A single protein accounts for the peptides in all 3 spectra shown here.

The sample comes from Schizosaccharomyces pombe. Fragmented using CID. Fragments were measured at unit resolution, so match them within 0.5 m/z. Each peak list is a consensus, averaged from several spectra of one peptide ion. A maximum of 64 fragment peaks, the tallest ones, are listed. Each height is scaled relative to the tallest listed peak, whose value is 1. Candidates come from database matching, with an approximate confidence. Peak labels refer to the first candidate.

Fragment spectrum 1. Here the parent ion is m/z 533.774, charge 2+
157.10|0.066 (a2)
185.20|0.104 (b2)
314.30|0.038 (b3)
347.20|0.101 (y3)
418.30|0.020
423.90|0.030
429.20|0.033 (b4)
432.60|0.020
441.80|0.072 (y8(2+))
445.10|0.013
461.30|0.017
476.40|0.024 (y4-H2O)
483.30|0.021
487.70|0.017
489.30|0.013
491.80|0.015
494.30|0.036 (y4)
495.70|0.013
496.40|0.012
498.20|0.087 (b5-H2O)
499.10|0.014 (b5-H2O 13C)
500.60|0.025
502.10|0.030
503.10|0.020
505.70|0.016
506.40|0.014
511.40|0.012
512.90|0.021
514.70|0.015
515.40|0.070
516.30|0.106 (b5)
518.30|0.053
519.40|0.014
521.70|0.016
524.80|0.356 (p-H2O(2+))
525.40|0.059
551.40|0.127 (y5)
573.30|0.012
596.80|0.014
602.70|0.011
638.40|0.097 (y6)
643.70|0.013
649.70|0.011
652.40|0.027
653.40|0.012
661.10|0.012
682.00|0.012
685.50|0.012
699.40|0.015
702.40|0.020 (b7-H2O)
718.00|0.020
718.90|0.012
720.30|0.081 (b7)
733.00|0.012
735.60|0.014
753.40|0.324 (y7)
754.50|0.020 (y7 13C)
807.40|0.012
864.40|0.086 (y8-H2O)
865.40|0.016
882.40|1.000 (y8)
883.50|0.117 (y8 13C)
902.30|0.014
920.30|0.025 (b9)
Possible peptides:
- ALEDSGFSLK, firm, 99%

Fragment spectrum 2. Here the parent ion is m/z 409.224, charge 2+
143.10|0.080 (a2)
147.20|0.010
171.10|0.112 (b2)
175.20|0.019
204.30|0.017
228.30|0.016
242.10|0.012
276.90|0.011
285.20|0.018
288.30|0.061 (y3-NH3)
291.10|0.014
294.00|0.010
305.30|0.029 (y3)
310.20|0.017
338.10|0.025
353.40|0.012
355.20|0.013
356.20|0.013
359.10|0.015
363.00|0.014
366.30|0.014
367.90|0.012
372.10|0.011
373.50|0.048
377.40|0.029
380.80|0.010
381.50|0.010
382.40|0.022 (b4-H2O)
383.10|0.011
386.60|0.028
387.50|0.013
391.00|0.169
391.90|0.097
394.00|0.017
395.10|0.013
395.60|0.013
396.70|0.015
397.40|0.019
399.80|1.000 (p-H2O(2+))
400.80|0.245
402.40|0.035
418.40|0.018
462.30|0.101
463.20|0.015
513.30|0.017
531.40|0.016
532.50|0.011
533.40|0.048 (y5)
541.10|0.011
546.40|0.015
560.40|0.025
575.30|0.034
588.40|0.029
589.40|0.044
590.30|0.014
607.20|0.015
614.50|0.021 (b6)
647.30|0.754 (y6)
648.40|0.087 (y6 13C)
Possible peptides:
- AVNDLTGK, firm, 99%

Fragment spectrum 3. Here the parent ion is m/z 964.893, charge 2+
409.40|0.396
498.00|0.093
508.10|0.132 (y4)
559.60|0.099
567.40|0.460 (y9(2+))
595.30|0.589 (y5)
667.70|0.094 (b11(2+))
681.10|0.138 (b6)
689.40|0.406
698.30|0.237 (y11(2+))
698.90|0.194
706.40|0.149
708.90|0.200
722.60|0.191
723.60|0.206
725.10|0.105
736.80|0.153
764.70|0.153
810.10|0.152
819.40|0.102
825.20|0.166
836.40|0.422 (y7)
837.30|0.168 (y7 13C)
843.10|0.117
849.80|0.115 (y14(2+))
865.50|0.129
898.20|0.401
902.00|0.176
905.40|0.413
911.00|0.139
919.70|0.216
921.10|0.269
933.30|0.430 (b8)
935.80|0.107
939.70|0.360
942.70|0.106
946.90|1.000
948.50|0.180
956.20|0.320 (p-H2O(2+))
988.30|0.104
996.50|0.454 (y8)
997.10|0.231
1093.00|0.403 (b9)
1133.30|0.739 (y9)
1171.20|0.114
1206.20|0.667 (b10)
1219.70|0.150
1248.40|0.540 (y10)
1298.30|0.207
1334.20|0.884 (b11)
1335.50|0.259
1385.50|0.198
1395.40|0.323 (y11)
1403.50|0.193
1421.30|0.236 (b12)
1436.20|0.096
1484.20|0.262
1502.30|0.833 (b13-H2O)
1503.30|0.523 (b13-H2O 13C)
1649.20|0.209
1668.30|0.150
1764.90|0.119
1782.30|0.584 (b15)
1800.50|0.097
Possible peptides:
- C[+39.9949]STSDFDHC[+57.0215]LQSVFDK, firm, 99%

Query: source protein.
E3 ubiquitin-protein ligase listerin (rkr1, O74349).